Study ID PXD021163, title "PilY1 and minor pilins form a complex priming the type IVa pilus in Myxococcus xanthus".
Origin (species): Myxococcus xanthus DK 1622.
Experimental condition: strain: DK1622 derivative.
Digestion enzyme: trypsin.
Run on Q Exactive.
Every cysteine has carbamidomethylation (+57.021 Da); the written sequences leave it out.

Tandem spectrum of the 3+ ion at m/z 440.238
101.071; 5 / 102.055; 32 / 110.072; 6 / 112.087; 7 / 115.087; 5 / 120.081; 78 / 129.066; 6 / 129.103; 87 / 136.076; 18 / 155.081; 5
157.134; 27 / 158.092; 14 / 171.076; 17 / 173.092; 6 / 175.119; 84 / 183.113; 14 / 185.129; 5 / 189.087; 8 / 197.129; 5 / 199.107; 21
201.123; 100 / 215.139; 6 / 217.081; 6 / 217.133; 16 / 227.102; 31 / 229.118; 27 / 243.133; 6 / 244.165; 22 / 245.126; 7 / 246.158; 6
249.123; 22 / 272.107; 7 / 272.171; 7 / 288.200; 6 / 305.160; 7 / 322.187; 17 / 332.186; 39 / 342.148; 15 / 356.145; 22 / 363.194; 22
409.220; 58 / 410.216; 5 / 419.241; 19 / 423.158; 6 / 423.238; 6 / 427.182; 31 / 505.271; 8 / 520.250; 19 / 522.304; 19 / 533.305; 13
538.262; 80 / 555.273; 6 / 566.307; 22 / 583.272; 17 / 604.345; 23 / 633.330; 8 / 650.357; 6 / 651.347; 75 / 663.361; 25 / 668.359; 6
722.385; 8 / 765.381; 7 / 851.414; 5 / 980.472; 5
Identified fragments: {"102.055": "immonium E", "112.087": "immonium R-NH3", "120.081": "immonium F", "158.092": "y1-NH3", "175.119": "y1", "305.160": "y2-NH3", "322.187": "y2", "356.145": "internal PEE", "409.220": "y3", "427.182": "internal PEEA", "520.250": "y4-H2O", "538.262": "y4", "633.330": "y5-H2O", "650.357": "b6-H2O", "651.347": "y5", "668.359": "b6", "722.385": "y6", "980.472": "y8"}
Best candidate: LKPEEALESFR 0.98
Modified residues: none | Chemical formula: C59H95N15O19 | Theoretical neutral mass: 1317.6929 Da | Share of listed intensity explained: 42% | Bond coverage: 7 of 10 | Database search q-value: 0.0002 | Protein: FHA domain/tetratricopeptide repeat protein (MXAN_3108, Q1D7R2) | Protein positions: 407-417 | Taxon: Myxococcus xanthus